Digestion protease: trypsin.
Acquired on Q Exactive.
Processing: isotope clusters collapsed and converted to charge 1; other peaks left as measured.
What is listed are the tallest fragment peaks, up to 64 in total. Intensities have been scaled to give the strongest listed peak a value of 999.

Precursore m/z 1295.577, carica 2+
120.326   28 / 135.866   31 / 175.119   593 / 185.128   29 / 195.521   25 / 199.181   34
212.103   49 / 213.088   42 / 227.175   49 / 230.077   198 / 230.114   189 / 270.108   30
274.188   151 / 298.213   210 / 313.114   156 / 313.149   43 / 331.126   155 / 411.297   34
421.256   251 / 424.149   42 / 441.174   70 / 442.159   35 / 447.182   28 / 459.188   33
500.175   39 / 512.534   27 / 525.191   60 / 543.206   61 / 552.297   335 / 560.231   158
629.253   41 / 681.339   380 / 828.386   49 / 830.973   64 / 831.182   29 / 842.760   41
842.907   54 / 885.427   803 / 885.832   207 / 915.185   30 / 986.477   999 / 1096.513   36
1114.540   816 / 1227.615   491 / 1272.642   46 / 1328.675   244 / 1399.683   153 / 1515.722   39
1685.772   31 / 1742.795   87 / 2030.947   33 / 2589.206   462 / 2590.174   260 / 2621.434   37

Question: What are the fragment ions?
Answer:
175.119,y1
274.188,y2
421.256,y3
552.297,y4
681.339,y5
885.427,y7
986.477,y8
1114.540,y9
1227.615,y10
1328.675,y11
1399.683,y12
1685.772,y15
1742.795,y16
2030.947,y19
230.077,b2
331.126,b3
459.188,b4
560.231,b5
1096.513,y9-H2O
313.114,b3-H2O
441.174,b4-H2O
442.159,b4-NH3
543.206,b5-NH3
629.253,b6-H2O
212.103,int(TQ-H2O)
230.114,int(TQ)

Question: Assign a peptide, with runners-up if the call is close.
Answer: DNTQTSSNGGNDATLQTGFEMFVR (99%)

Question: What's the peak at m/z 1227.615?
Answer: The annotation at m/z 1227.615 is y10, which stands for the last 10 residues (LQTGFEMFVR), charge 1+.

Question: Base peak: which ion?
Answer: m/z 986.477 represents y8, namely the last 8 residues (TGFEMFVR), charge 1+.

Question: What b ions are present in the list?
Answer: b2, b3, b4 and b5.